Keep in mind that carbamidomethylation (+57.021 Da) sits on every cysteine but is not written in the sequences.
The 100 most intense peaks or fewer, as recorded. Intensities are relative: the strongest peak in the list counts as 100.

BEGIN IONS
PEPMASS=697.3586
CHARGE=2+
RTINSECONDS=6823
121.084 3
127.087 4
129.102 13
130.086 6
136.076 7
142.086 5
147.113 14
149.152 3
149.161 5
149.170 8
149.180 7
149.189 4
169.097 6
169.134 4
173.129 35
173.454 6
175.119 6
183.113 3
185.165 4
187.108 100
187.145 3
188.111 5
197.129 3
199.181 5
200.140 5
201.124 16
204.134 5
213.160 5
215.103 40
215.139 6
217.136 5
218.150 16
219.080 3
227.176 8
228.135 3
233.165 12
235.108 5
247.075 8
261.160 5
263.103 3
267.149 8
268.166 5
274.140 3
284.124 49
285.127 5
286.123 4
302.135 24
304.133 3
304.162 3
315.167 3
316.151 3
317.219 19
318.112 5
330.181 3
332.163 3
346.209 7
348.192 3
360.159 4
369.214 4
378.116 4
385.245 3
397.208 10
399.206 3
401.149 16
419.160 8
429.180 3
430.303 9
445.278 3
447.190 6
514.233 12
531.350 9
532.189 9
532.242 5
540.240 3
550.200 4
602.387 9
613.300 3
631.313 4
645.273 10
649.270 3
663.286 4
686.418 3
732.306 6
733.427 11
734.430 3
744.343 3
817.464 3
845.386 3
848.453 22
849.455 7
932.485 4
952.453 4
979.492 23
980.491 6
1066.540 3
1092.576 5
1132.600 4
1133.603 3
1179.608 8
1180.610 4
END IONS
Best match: DVSLMDMATIVAK (prob. 0.99)
PTMs: none; Molecular formula: C59H104N14O20S2; Theoretical neutral mass: 1392.6993 Da; Error: +2.4 ppm; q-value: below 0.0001; Species: Fusobacterium nucleatum; Observed mass: 1392.703 Da; Order not fixed by the main ion series: D1-V2
Fragment matches: 147.113 -> y1; 218.150 -> y2; 317.219 -> y3; 430.303 -> y4; 531.350 -> y5; 602.387 -> y6; 733.427 -> y7; 848.453 -> y8; 979.492 -> y9; 1092.576 -> y10; 1179.608 -> y11; 215.103 -> b2; 302.135 -> b3; 129.102 -> y1-H2O; 130.086 -> y1-NH3; 200.140 -> y2-H2O; 201.124 -> y2-NH3; 284.124 -> b3-H2O; 397.208 -> b4-H2O; 187.108 -> a2; 274.140 -> a3; 185.165 -> IV-CO internal; 187.145 -> TI-CO internal; 197.129 -> TI-H2O internal; 213.160 -> IV internal; 215.139 -> TI internal; 219.080 -> MD-CO internal; 247.075 -> MD internal; 286.123 -> MAT-H2O internal; 304.133 -> MAT internal; 318.112 -> DMA internal; 332.163 -> SLM internal; 360.159 -> LMD internal; 378.116 -> MDM internal; 385.245 -> ATIV internal; 419.160 -> DMAT internal; 447.190 -> SLMD internal; 188.111 -> a2 iso1; 285.127 -> b3-H2O iso1; 734.430 -> y7 iso1; 849.455 -> y8 iso1; 980.491 -> y9 iso1; 1180.610 -> y11 iso1

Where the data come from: Source organism: Fusobacterium nucleatum subsp. nucleatum ATCC 23726. Sample conditions: strain: ATCC 23726; material: cells; genome: NZ_CP028109.1. Digestion of the proteins employed trypsin. MS2 spectra: HCD, acquired on Orbitrap Fusion.